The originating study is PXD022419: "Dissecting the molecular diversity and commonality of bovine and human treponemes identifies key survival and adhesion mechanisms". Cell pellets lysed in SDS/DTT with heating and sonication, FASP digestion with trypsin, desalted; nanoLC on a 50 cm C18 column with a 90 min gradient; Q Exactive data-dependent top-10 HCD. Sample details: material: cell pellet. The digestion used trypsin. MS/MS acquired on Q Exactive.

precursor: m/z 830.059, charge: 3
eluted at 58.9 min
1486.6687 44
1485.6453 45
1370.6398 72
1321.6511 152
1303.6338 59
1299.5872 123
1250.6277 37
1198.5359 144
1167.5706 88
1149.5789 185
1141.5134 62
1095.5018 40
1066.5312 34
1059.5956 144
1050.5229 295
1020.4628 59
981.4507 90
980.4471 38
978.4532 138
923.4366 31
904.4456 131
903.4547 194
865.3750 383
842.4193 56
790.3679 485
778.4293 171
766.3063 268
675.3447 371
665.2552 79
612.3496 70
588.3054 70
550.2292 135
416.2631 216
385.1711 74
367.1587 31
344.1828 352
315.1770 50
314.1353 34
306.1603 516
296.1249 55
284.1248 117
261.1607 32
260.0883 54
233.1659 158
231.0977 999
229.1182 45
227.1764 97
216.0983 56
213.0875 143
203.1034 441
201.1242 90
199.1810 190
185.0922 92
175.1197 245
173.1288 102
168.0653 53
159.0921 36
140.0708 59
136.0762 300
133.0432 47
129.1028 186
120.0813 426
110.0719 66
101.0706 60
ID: TELFPDATKDATGYIVTDEDMR
P(correct): 99%
Modified residues: none | Calculated mass: 2487.1475 Da | Share of listed intensity explained: 59% | Backbone bonds with an ion: 15 of 21 | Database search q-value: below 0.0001 | Source protein: Thioredoxin reductase (HMPREF9195_00376, A0AA87NSJ0) | Order taken from the database: T1-E2, F4-P5, D6-K9, E19-D20
Explained peaks: 120.0813: imm(F), 136.0762: imm(Y), 173.1288: int(VT-CO), 175.1197: y1, 201.1242: int(VT), 203.1034: a2, 213.0875: b2-H2O, 231.0977: b2, 233.1659: int(LF-CO), 261.1607: int(LF), 284.1248: int(PDA), 306.1603: y2, 344.1828: b3, 385.1711: int(PDAT), 550.2292: y4, 588.3054: b5, 665.2552: y5, 766.3063: y6, 865.3750: y7, 903.4547: b17-H2O++, 978.4532: y8, 1141.5134: y9, 1198.5359: y10, 1299.5872: y11, 1370.6398: y12, 1485.6453: y13
Probably mixed in: ILTFHPNENTATVFIDSGDLQR [z=3] - 227.1764: b2, 416.2631: y3, 612.3496: b5, 675.3447: y6, 790.3679: y7, 1050.5229: y9, 1066.5312: b9